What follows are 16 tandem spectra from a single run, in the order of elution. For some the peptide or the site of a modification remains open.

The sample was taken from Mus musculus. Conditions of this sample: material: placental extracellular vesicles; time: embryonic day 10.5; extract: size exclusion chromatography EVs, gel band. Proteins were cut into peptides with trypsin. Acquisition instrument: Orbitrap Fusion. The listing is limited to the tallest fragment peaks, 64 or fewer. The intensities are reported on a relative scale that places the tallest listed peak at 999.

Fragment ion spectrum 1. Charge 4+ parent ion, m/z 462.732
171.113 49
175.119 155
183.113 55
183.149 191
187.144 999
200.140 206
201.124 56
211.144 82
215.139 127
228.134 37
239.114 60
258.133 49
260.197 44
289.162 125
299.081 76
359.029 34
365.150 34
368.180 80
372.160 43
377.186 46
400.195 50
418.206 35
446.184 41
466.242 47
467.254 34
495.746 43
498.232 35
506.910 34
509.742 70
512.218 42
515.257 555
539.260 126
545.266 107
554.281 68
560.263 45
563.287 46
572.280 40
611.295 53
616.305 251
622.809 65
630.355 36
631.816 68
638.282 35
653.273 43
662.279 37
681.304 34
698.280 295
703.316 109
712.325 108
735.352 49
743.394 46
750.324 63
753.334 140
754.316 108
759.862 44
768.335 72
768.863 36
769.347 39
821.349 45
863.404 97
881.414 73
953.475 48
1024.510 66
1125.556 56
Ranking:
* TLPLC[+58.0055]HTASIHTPENR - good, 90%
Interpreted peaks:
175.119	y1
183.113	internal SI-H2O
183.149	internal LP-CO
187.144	a2
201.124	internal SI
211.144	internal LP
215.139	b2
239.114	internal HT
258.133	y4++
289.162	y2
299.081	internal C[+58.0055]H
368.180	y6-H2O++
372.160	internal PLC[+58.0055]
377.186	y6++
400.195	y3-H2O
418.206	y3
498.232	y4-NH3
515.257	y4
545.266	y14+++
554.281	y10-H2O++
563.287	y10++
616.305	y5
622.809	y11-H2O++
631.816	y11++
681.304	internal PLC[+58.0055]HTA
703.316	y12-H2O++
712.325	y12++
735.352	y6-H2O
759.862	y13-H2O++
768.863	y13++
953.475	y8
1024.510	y9
1125.556	y10

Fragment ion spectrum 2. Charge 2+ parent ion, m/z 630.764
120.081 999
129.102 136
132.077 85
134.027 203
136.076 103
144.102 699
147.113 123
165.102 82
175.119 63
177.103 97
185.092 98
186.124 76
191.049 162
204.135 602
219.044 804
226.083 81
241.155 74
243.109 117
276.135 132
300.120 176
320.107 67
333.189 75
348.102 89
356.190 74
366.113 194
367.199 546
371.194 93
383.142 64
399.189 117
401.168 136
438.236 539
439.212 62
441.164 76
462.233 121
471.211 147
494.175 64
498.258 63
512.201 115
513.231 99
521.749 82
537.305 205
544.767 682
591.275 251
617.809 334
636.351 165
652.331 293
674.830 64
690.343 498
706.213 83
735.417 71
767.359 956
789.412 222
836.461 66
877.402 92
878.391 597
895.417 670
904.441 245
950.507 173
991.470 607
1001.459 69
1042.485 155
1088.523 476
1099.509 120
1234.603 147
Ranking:
* C[+58.0055]GFQDDVAYGK - good, 90%
Interpreted peaks:
120.081	imm. F
129.102	y1-H2O
134.027	a1
136.076	imm. Y
147.113	y1
186.124	y2-H2O
191.049	a2
204.135	y2
219.044	b2
276.135	internal FQ
348.102	b3-H2O
366.113	b3
367.199	y3
401.168	internal DDVA
438.236	y4
439.212	y8-H2O++
494.175	b4
513.231	y9-NH3++
521.749	y9++
537.305	y5
652.331	y6
706.213	b6-H2O
767.359	y7
877.402	y8-H2O
878.391	y8-NH3
895.417	y8
1042.485	y9
1099.509	y10

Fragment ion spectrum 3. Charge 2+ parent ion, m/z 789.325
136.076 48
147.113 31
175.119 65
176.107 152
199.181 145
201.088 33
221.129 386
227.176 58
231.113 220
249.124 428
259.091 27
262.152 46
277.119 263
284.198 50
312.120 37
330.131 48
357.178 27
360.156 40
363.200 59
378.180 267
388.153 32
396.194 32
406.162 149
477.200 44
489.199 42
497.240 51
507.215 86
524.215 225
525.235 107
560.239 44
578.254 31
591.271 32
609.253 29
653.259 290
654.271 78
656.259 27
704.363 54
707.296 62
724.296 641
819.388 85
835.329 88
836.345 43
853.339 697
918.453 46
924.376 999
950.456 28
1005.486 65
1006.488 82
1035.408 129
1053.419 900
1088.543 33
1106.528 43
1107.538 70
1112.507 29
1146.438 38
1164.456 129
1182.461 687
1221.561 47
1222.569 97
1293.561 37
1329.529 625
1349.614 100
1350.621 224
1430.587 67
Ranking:
* FTFEEAEAEC[+58.0055]TSR - good, 90%
Interpreted peaks:
175.119	y1
201.088	internal EA
221.129	a2
231.113	b2-H2O
249.124	b2
259.091	internal EE
262.152	y2
277.119	internal FE
312.120	internal EEA-H2O
330.131	internal EEA
363.200	y3
378.180	b3-H2O
388.153	internal FEE-H2O
396.194	b3
406.162	internal FEE
477.200	internal FEEA
497.240	a4
507.215	internal TFEE
524.215	y4
525.235	b4
653.259	y5
654.271	y5 iso1
656.259	y11-H2O++
724.296	y6
835.329	y7-H2O
836.345	b7-H2O
853.339	y7
924.376	y8
1035.408	y9-H2O
1053.419	y9
1164.456	y10-H2O
1182.461	y10
1329.529	y11
1430.587	y12
Probably mixed in: ILGADTSVDLEETGR/2 at m/z 788.40, with b2 227.176, b3 284.198, y5 591.271, y6 704.363, y7 819.388, y8 918.453, y9 1005.486, y10 1106.528, y11 1221.561, y13 1349.614

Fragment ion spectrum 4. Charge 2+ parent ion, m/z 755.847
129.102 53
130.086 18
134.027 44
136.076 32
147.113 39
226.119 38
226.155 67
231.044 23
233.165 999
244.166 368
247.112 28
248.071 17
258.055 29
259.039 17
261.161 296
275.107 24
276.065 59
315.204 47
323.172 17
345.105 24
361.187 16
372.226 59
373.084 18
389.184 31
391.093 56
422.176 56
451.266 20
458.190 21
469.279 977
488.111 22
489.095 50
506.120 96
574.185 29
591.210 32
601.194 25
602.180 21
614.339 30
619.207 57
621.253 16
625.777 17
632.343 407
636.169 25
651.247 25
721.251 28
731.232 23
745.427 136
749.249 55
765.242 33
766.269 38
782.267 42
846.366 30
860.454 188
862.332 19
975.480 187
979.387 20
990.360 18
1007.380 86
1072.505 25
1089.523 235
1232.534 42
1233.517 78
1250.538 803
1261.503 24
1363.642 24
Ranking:
* FIC[+58.0055]NDDIYPGAPK - good, 90%
Interpreted peaks:
129.102	y1-H2O
130.086	y1-NH3
136.076	imm. Y
147.113	y1
226.119	internal PGA
226.155	y2-H2O
233.165	a2
244.166	y2
247.112	internal IC[+58.0055]-CO
248.071	internal C[+58.0055]N-CO
261.161	b2
275.107	internal IC[+58.0055]
276.065	internal C[+58.0055]N
315.204	y3
323.172	internal PGAP
345.105	internal NDD
372.226	y4
389.184	internal YPGA
391.093	internal C[+58.0055]ND
422.176	b3
458.190	internal NDDI
469.279	y5
506.120	internal C[+58.0055]NDD
625.777	y11++
632.343	y6
651.247	b5
745.427	y7
749.249	b6-NH3
766.269	b6
860.454	y8
862.332	b7-NH3
975.480	y9
1072.505	y10-NH3
1089.523	y10
1232.534	y11-H2O
1233.517	y11-NH3
1250.538	y11

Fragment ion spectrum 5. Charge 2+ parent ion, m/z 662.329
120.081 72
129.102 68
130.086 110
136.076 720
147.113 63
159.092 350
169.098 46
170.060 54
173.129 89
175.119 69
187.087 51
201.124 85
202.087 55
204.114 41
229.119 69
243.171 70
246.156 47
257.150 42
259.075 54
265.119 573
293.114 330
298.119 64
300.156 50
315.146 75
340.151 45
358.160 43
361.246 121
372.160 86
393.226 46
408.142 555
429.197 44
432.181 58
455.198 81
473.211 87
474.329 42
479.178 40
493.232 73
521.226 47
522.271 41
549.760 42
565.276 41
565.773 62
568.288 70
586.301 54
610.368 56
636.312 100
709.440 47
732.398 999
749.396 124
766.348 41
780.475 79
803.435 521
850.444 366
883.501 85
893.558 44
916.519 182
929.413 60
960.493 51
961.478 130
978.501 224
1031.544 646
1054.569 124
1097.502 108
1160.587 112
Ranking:
* YEDLAPC[+58.0055]ITLK - good, 90%
Interpreted peaks:
129.102	y1-H2O
130.086	y1-NH3
136.076	imm. Y
147.113	y1
169.098	internal AP
201.124	internal DL-CO
229.119	internal DL
243.171	y2-NH3
259.075	internal PC[+58.0055]
265.119	a2
293.114	b2
300.156	internal DLA
340.151	internal EDL-H2O
358.160	internal EDL
361.246	y3
372.160	internal PC[+58.0055]I
408.142	b3
429.197	internal EDLA
473.211	internal PC[+58.0055]IT
474.329	y4
493.232	a4
521.226	b4
732.398	y6
803.435	y7
916.519	y8
1031.544	y9
1160.587	y10

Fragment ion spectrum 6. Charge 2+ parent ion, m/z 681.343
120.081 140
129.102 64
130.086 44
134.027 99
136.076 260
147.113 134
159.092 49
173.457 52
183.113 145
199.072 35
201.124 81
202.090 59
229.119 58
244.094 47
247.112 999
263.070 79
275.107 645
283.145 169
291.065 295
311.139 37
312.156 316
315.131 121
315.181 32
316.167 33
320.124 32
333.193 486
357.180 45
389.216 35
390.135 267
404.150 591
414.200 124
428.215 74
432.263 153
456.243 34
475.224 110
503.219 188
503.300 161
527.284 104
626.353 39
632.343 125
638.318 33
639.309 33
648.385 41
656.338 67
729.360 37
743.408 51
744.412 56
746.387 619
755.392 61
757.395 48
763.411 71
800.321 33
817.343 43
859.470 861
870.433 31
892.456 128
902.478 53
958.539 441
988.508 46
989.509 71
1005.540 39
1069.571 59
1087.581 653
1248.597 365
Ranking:
* IC[+58.0055]EVINEAVWK - good, 90%
Interpreted peaks:
129.102	y1-H2O
130.086	y1-NH3
147.113	y1
159.092	imm. W
201.124	internal EV-CO
229.119	internal EV
244.094	internal NE
247.112	a2
263.070	internal C[+58.0055]E-CO
275.107	b2
291.065	internal C[+58.0055]E
315.131	internal NEA
315.181	y2-H2O
316.167	y2-NH3
333.193	y2
357.180	internal INE
390.135	internal C[+58.0055]EV
404.150	b3
414.200	internal NEAV
428.215	internal INEA
432.263	y3
456.243	internal EVIN
475.224	a4
503.219	b4
503.300	y4
632.343	y5
729.360	y6-NH3
746.387	y6
859.470	y7
958.539	y8
1069.571	y9-H2O
1087.581	y9
1248.597	y10

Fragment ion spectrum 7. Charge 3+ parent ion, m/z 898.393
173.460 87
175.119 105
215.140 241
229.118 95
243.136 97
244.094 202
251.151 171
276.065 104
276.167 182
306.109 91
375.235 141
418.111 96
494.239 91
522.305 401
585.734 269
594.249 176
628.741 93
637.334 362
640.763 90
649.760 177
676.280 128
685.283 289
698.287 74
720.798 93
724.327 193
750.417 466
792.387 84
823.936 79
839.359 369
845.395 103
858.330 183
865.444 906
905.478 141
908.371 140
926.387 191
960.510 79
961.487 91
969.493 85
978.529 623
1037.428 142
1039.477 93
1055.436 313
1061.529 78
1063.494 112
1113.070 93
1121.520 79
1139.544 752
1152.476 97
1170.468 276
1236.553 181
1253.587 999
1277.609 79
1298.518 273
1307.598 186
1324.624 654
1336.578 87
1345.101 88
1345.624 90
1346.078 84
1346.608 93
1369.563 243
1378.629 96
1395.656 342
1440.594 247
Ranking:
* LHGADTEDSEDQAANC[+58.0055]LDLDFVTR - good, 90%
Interpreted peaks:
175.119	y1
229.118	internal LD
244.094	internal DQ
251.151	b2
276.065	internal NC[+58.0055]
276.167	y2
375.235	y3
494.239	b5
522.305	y4
585.734	b11++
637.334	y5
640.763	b12-H2O++
649.760	b12++
676.280	b13-H2O++
685.283	b13++
720.798	b14++
724.327	b7
750.417	y6
839.359	b8
858.330	b16++
865.444	y7
908.371	b9-H2O
926.387	b9
960.510	y8-H2O
978.529	y8
1037.428	b10-H2O
1055.436	b10
1139.544	y9
1170.468	b11
1236.553	y10-NH3
1253.587	y10
1298.518	b12
1307.598	y11-NH3
1324.624	y11
1369.563	b13
1378.629	y12-NH3
1395.656	y12
1440.594	b14

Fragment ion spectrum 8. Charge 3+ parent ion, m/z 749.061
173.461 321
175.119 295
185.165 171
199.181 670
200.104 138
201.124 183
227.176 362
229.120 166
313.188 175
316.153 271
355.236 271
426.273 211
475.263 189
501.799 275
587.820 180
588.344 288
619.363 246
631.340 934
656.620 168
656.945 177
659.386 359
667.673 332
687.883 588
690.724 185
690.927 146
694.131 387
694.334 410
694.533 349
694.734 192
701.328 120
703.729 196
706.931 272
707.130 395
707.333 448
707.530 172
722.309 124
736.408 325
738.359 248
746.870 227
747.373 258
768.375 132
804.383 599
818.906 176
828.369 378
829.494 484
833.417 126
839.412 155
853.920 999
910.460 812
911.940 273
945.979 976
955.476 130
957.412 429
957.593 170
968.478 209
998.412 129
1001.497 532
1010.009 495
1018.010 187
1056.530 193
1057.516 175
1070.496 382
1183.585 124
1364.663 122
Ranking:
* LLQAIVDQC[+58.0055]MDKGIALTQAR - good, 90%
Interpreted peaks:
175.119	y1
199.181	a2
200.104	internal QA
227.176	b2
313.188	internal LQA
355.236	b3
426.273	b4
475.263	y4
588.344	y5
659.386	y6
738.359	y13-NH3++
746.870	y13++
747.373	y13++ iso1
804.383	y14++
829.494	y8
853.920	y15++
910.460	y16++
945.979	y17++
957.593	y9
1001.497	y18-NH3++
1010.009	y18++
1364.663	y12

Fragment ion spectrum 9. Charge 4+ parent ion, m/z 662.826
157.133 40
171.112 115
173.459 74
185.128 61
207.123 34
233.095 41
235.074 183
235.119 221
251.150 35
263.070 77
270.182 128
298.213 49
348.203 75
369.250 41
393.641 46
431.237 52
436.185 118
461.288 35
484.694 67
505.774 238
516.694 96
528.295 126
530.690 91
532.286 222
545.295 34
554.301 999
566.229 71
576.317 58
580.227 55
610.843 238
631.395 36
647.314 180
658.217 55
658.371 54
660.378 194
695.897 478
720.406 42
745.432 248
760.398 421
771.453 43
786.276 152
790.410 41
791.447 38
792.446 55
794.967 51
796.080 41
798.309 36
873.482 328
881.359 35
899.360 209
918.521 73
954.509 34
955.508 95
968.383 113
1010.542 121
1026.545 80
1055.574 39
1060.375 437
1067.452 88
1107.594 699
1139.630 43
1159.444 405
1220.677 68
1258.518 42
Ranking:
* TC[+58.0055]EEHQLC[+58.0055]VVAVLPHILDTGAAGR - good, 90%
Interpreted peaks:
171.112	internal VA
207.123	internal PH-CO
235.074	a2
235.119	internal PH
251.150	internal HI
263.070	b2
270.182	internal VVA
348.203	internal LPH
393.641	b6++
431.237	y5
461.288	internal LPHI
505.774	y10++
530.690	b8++
532.286	y6
545.295	y11-H2O++
554.301	y11++
576.317	internal PHILD
580.227	b9++
610.843	y12++
647.314	y7
658.217	b5
660.378	y13++
695.897	y14++
745.432	y15++
760.398	y8
786.276	b6
794.967	y16++
796.080	y22+++
873.482	y9
899.360	b7
1010.542	y10
1055.574	y20-H2O++
1060.375	b8
1107.594	y11
1159.444	b9
1220.677	y12
1258.518	b10
Probably mixed in: ALLAYAFALAGNK/2 at m/z 661.88, with b2 185.128, b3 298.213, b4 369.250, y7 720.406, y8 791.447, y9 954.509

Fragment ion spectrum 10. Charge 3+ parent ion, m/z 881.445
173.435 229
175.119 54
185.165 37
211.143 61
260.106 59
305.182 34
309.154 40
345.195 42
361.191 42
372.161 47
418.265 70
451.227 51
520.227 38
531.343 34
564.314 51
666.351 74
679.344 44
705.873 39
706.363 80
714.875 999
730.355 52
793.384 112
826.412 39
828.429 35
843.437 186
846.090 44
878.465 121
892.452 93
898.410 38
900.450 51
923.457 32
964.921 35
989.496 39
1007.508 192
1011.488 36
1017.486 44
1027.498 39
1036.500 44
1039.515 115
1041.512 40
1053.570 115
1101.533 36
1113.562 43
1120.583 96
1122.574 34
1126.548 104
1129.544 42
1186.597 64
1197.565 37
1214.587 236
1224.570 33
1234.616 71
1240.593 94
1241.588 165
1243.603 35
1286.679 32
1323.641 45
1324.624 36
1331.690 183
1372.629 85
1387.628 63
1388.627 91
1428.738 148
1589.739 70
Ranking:
* VKNNLC[+58.0055]LPIC[+58.0055]PPNIESMEILGTK - good, 90%
Interpreted peaks:
211.143	b2-NH3
305.182	y3
309.154	internal PPN
372.161	internal C[+58.0055]LP
418.265	y4
531.343	y5
666.351	y12++
705.873	y13-H2O++
706.363	y13-NH3++
714.875	y13++
730.355	b6
826.412	b7-NH3
843.437	b7
878.465	y8
900.450	y16++
923.457	b8-NH3
989.496	y9-H2O
1007.508	y9
1053.570	b9
1120.583	y10
1186.597	a10
1197.565	b10-NH3
1214.587	b10
1234.616	y11
1331.690	y12
1428.738	y13
1589.739	y14

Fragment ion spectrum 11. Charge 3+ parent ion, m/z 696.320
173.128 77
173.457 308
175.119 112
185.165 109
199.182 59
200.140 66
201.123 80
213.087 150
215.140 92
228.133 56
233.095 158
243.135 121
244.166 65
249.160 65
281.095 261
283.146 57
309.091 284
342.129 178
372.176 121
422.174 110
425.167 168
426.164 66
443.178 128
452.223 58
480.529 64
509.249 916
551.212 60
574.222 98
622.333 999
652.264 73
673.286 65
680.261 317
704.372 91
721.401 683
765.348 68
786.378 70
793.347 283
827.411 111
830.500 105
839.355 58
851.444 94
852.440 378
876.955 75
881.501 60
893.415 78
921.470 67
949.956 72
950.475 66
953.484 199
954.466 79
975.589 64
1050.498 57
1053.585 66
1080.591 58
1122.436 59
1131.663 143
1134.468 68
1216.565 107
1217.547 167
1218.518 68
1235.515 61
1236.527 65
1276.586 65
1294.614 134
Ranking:
* C[+58.0055]FIEEIPDETMVIGNYR - good, 90%
Interpreted peaks:
175.119	y1
213.087	internal PD
215.140	internal IE-CO
233.095	internal TM
243.135	internal IE
281.095	a2
309.091	b2
342.129	internal PDE
372.176	internal IEE
422.174	b3
443.178	internal PDET
452.223	y3
509.249	y4
551.212	b4
574.222	internal PDETM
622.333	y5
652.264	a5
673.286	internal PDETMV
680.261	b5
721.401	y6
765.348	a6
793.347	b6
852.440	y7
953.484	y8
954.466	y16-H2O++
1134.468	b9
1235.515	b10
1236.527	b10 iso1
1294.614	y11

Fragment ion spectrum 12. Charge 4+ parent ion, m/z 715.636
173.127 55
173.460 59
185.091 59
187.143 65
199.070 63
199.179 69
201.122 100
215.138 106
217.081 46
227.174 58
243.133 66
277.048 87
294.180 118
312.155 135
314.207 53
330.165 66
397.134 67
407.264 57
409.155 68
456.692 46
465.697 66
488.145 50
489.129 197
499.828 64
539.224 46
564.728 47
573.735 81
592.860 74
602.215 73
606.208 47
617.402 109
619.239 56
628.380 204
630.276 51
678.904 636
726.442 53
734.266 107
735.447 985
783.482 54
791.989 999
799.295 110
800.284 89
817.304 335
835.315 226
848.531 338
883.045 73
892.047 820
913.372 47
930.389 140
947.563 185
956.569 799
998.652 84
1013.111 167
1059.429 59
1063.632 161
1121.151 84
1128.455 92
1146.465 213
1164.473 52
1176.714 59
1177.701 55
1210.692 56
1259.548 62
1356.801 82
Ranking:
* QTC[+58.0055]DLDTLESLLLTAADRPKPLLFK - good, 90%
Interpreted peaks:
173.127	internal SL-CO
187.143	internal TL-CO
199.070	internal DT-H2O
199.179	internal LL-CO
201.122	internal SL
215.138	internal TL
217.081	internal DT
227.174	internal LL
243.133	internal LE
277.048	internal C[+58.0055]D
294.180	y2
312.155	internal LDT-H2O
314.207	internal SLL
330.165	internal LDT
407.264	y3
488.145	b4-H2O
489.129	b4-NH3
499.828	y8++
592.860	y10++
602.215	b5-NH3
617.402	y5
619.239	b5
628.380	y11++
678.904	y12++
726.442	y13-H2O++
734.266	b6
735.447	y13++
783.482	y14-NH3++
791.989	y14++
817.304	b7-H2O
835.315	b7
848.531	y15++
883.045	y16-H2O++
892.047	y16++
930.389	b8-H2O
947.563	y17-H2O++
956.569	y17++
998.652	y8
1013.111	y18++
1059.429	b9-H2O
1063.632	y19++
1121.151	y20++
1146.465	b10-H2O
1164.473	b10
1259.548	b11-H2O
1356.801	y12

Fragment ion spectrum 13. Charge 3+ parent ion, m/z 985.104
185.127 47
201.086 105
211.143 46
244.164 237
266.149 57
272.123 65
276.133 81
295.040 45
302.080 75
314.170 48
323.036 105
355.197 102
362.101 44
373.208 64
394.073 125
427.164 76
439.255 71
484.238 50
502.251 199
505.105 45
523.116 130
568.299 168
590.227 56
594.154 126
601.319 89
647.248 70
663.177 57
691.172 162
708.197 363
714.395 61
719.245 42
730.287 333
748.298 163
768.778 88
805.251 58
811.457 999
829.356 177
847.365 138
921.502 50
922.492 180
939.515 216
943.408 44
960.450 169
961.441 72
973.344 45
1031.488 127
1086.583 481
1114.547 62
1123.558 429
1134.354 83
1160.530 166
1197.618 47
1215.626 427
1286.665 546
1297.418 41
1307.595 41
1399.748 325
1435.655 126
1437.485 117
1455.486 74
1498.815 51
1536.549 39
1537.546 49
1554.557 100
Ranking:
* C[+58.0055]C[+58.0055]AEANPPAC[+58.0055]YGTVLAEFQPLVEEPK - good, 90%
Interpreted peaks:
185.127	internal LA
201.086	internal AE
211.143	internal PL
244.164	y2
266.149	internal PPA
272.123	internal AEA
276.133	internal FQ
295.040	a2
314.170	internal LAE
323.036	b2
355.197	y3-H2O
362.101	internal C[+58.0055]AE
373.208	y3
394.073	b3
427.164	internal PPAC[+58.0055]
439.255	internal PLVE
484.238	y4-H2O
502.251	y4
505.105	b4-H2O
523.116	b4
568.299	internal PLVEE
590.227	internal PPAC[+58.0055]Y
594.154	b5
601.319	y5
647.248	internal PPAC[+58.0055]YG
691.172	b6-NH3
708.197	b6
805.251	b7
811.457	y7
921.502	y8-H2O
922.492	y8-NH3
939.515	y8
973.344	b9
1086.583	y9
1114.547	y20-H2O++
1123.558	y20++
1134.354	b10
1197.618	y10-H2O
1215.626	y10
1286.665	y11
1297.418	b11
1399.748	y12
1437.485	b13-H2O
1455.486	b13
1498.815	y13
1536.549	b14-H2O
1537.546	b14-H2O iso1
1554.557	b14

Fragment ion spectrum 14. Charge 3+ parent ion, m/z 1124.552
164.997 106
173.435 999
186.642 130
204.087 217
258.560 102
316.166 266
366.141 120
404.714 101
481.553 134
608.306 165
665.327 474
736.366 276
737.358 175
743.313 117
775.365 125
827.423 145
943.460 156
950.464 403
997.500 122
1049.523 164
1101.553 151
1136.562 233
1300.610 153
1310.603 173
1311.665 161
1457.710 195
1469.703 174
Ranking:
* GTQNLLEAC[+58.0055]IQASVPAFIFSSSVDVAGPNSYK - good, 90%
Interpreted peaks:
316.166	internal PAF
608.306	y5
665.327	y6
736.366	y7
737.358	y7 iso1
827.423	b8
943.460	y18++
950.464	y9
1049.523	y10
1101.553	b10
1136.562	y11
1300.610	b12
1310.603	y13
1457.710	y14
1469.703	b14-NH3

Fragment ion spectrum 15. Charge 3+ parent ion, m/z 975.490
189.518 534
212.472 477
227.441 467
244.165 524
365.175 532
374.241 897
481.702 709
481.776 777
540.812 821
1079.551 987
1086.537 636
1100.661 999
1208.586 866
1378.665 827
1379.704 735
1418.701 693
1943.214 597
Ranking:
* DDLQTNSFAVLLTQGLESNDFEILNK - tentative, 60%
* something else - tentative, 40%
Interpreted peaks:
244.165	y4++
374.241	y3
1079.551	y9
1208.586	y10
1378.665	y12
1418.701	b13

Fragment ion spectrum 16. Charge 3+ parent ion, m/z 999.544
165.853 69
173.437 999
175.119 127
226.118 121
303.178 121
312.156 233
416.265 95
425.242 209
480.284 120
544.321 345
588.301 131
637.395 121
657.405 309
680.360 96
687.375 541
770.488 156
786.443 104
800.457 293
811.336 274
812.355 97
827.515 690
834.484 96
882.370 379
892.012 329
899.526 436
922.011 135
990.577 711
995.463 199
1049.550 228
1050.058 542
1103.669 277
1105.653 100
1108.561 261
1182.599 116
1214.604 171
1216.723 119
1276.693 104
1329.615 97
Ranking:
* IVPVDIYVPGC[+58.0055]PPTAEALLYGILQLQR - good, 90%
Interpreted peaks:
175.119	y1
303.178	y2
312.156	internal PVD
416.265	y3
425.242	internal PVDI
544.321	y4
588.301	internal PVDIY
637.395	b6
657.405	y5
687.375	internal PVDIYV
770.488	y6
786.443	y14-NH3++
800.457	b7
827.515	y7
834.484	y15-H2O++
892.012	y16++
899.526	b8
990.577	y8
1049.550	y19++
1050.058	y19++ iso1
1103.669	y9
1214.604	b11